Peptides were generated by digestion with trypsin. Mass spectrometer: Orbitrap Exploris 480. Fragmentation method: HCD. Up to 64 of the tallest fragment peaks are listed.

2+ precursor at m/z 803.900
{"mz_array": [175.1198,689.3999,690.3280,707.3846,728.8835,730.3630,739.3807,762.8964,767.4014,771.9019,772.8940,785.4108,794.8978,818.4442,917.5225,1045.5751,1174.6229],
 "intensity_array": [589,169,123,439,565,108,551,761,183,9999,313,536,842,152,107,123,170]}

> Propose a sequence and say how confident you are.
EM(+15.99)REQVENSSLIR
Estimated probability: 0.99
Other candidates: nothing close

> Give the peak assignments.
175.1198 -> y_1, 689.3999 -> y_6, 707.3846 -> y_12-CH4SO++, 739.3807 -> y_12++, 771.9019 -> precursor-CH4SO++, 794.8978 -> precursor-H2O++, 818.4442 -> y_7, 917.5225 -> y_8, 1045.5751 -> y_9, 1174.6229 -> y_10

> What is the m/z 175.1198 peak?
Assignment for m/z 175.1198: y_1, i.e. the last residue (R), charge 1+.

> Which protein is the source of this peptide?
Aminotransferase (DEACI_0575, A0A8S0WNT7), residues 5 to 17.

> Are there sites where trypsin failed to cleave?
Yes; the enzyme missed 1, after R3.